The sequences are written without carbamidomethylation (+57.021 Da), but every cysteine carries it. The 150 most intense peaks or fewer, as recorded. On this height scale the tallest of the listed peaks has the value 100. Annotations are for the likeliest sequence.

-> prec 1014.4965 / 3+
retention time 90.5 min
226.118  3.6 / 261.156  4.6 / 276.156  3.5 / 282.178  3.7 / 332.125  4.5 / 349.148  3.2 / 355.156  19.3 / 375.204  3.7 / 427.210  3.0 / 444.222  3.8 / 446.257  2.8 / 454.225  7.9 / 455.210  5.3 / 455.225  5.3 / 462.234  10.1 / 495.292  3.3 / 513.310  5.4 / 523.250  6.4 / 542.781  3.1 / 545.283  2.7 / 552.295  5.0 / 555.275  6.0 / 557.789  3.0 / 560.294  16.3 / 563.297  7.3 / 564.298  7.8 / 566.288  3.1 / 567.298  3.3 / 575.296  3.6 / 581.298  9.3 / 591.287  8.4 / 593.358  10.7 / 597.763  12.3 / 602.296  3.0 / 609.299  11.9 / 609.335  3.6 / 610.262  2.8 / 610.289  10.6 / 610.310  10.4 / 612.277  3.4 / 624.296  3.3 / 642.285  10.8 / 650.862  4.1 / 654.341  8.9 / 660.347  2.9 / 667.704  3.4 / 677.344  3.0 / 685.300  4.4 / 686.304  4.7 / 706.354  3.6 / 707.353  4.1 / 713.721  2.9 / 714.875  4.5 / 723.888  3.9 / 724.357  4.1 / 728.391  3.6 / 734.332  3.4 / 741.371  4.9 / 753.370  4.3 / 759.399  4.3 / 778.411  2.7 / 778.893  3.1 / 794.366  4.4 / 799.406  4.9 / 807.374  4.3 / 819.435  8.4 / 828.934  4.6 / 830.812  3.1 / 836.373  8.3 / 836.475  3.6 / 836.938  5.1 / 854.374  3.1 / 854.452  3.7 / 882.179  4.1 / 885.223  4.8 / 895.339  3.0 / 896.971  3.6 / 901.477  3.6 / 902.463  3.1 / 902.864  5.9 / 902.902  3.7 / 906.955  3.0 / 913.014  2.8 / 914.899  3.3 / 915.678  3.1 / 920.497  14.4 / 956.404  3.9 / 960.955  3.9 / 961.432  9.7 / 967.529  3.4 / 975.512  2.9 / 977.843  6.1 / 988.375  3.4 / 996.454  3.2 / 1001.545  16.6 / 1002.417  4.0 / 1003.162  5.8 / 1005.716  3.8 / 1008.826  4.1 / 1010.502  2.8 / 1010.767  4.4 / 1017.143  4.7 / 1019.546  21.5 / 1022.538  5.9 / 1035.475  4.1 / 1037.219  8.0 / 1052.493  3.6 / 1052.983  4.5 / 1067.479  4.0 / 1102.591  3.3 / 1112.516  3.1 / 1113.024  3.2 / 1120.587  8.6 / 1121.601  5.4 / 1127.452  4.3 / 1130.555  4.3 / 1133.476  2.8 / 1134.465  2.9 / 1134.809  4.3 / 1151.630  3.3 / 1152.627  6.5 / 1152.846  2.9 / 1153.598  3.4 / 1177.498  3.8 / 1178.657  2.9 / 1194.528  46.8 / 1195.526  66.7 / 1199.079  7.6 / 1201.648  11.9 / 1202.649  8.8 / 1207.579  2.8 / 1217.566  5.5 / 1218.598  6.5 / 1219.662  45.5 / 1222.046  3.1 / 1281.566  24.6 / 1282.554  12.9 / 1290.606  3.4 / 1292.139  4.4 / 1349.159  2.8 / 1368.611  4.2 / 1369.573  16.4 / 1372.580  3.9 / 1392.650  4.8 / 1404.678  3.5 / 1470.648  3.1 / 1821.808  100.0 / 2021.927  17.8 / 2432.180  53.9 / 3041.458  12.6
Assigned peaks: y2 = 276.156; y4 = 446.257; y5 = 560.294; y7 = 836.373; y10 = 1194.528; y10++ = 597.763; y11 = 1281.566; y12 = 1368.611; y13++ = 734.332; y16 = 1821.808; y17++ = 960.955; y18 = 2021.927; y22 = 2432.180; b2 = 261.156; b3 = 375.204; b4 = 462.234; b5 = 609.299; b6 = 706.354; b7 = 819.435; b8 = 920.497; b9 = 1019.546; b10 = 1120.587; b11 = 1219.662; y10-NH3 = 1177.498; y11-CH4SO = 1217.566; y15-NH3++ = 854.374; y16-NH3++ = 902.902; y19-NH3++ = 1052.493; y22-H2O++ = 1207.579; b4-H2O = 444.222; b5-H2O = 591.287; b8-H2O = 902.463; b9-H2O = 1001.545; b10-H2O = 1102.591; b11-H2O = 1201.648; int PQ = 226.118; int FNS = 349.148; int PQE = 355.156; int VPQE = 454.225; b6 M+1 = 707.353; y10 M+1 = 1195.526; b11-H2O M+1 = 1202.649
Assignment: LFNSFPITVTVPQEVSSPNFM(ox)ENVAEK as its M+1 isotope (probable, 90%)
Molecular formula: C137H210N32O44S | Matched intensity: 54% | Bond coverage: 18 of 26 | Neutral mass: 3040.468 Da (M+1 peak)

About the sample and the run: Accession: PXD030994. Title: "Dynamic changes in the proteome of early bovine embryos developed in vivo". Species: Bos taurus. The sample: strain: Holstein (donor dams); material: pooled embryos; setting: developed in vivo; time: 8-12 cell stage. For digestion, trypsin was used. Instrument: timsTOF Pro.